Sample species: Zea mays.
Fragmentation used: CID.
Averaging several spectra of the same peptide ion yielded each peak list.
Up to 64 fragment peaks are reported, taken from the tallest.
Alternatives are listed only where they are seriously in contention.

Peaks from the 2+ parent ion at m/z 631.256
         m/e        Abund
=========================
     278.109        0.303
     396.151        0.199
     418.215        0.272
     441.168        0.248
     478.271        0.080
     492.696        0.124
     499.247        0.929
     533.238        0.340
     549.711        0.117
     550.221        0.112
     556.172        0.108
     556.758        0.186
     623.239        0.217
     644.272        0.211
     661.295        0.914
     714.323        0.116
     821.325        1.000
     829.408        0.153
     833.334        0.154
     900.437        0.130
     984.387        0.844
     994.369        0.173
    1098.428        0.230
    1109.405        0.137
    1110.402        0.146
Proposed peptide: YNYC(cam)QDGWR
Match confidence: very high
PTMs: carbamidomethylation on C4; Theoretical neutral mass: 1260.4982 Da; Bond coverage: 6 of 8; Order not shown by the fragments: G7-R9
Interpreted peaks:
mz,ion
418.215,y(3)
533.238,y(4)
661.295,y(5)
821.325,y(6)
984.387,y(7)
492.696,y(7)++
1098.428,y(8)
549.711,y(8)++
278.109,b(2)
441.168,b(3)
644.272,y(5)-NH3
550.221,y(8)++ iso1